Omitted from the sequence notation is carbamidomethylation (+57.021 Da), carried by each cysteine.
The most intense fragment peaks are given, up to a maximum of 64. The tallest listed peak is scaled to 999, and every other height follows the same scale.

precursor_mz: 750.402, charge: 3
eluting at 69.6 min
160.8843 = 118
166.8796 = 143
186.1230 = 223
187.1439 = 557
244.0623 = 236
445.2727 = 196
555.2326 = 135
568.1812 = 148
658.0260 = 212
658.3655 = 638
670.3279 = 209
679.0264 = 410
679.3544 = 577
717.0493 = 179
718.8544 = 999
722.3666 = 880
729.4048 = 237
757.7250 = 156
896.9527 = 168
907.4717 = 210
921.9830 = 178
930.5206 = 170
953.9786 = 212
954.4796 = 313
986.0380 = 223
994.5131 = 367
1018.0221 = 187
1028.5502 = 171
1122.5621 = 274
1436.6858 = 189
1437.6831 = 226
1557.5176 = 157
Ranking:
1. TLKNDETLLVQSGKPVGM(ox)FR 0.90
Molecular formula: C98H165N27O31S
Monoisotopic mass: 2248.1886 Da
Share of listed intensity explained: 38%
Cleavages seen: 8 of 19
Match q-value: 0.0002
Source protein: Urocanate hydratase (hutU, A0ABM5M2R1)
Residues: 70-89
Protein's organism: Bacillus atrophaeus
Observed mass: 2248.184 Da
Residues whose order the peaks leave open: T1-L2, D5-L9, G13-K14, P15-R20
Fragment assignments: 187.1439 a2 | 722.3666 y6 | 896.9527 y16²⁺ | 907.4717 y8 | 921.9830 y17-CH4SO²⁺ | 953.9786 y17²⁺ | 954.4796 y17²⁺+i | 994.5131 y9 | 1018.0221 y18²⁺ | 1028.5502 b9 | 1122.5621 y10

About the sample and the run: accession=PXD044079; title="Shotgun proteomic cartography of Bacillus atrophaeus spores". organism=Bacillus atrophaeus ATCC 9372. Sample details: strain: ATCC 9372; material: spores; extract: SDS-PAGE single band, trypsin digest. The sample was digested using trypsin. Acquisition was done on Q Exactive HF.